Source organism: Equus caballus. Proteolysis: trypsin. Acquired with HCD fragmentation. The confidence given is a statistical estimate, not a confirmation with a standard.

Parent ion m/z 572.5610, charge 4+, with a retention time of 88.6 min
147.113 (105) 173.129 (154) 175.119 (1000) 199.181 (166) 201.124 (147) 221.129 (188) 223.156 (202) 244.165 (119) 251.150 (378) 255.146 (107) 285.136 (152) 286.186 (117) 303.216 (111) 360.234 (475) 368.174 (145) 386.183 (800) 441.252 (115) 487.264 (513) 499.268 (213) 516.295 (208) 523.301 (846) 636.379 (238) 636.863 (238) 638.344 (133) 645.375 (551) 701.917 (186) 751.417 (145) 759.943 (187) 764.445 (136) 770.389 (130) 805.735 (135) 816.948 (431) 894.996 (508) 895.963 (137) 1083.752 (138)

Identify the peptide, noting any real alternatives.
TFHLGVDDIQRIQQLYGKR
Certainty: secure, 99%
Not ruled out: none

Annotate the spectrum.
m/z 175.119: y1
m/z 523.301: y4
m/z 386.183: b3
m/z 645.375: y10++
m/z 894.996: y15++
m/z 360.234: y3
m/z 816.948: y13++
m/z 251.150: internal HL
m/z 636.379: y5
m/z 636.863: y10-NH3++
m/z 499.268: b4
m/z 223.156: internal HL-CO
m/z 221.129: a2
m/z 701.917: y11++
m/z 285.136: internal FH
m/z 368.174: b3-H2O
m/z 764.445: y6
m/z 770.389: b7
m/z 286.186: y2-NH3
m/z 303.216: y2

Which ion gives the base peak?
Identity of m/z 175.119: y1 - the last residue (R), charge 1+.

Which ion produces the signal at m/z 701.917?
The peak at m/z 701.917 is y11++: the last 11 residues (IQRIQQLYGKR), charge 2+.

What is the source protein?
Matrix metallopeptidase 26 (MMP26, A0A3Q2I1S9), residues 237 to 255.

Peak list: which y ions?
y1, y2, y3, y4, y5, y6, y10, y11, y13 and y15.